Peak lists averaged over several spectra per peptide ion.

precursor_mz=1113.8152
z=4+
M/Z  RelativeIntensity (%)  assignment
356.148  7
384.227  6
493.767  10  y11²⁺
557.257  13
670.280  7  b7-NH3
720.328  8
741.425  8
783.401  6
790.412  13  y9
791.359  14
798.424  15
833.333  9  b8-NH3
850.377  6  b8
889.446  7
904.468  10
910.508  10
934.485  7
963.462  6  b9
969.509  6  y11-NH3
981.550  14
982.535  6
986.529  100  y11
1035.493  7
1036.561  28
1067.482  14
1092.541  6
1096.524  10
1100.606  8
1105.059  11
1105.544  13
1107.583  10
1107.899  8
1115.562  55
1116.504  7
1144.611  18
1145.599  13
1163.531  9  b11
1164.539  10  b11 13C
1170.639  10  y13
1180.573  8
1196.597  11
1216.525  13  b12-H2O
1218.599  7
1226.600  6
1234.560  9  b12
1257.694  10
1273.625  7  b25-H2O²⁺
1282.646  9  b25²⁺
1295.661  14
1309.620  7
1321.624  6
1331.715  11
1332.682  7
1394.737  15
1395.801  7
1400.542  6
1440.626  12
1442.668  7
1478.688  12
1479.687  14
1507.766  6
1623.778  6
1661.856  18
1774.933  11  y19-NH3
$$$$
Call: QVSGDEAYLEAAPLAELHAPAGM(+15.99)ILPVTSGNYAIPVTNGSGAVGK [about even]

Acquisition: The sample derives from Escherichia coli. Which fragmentation method? HCD.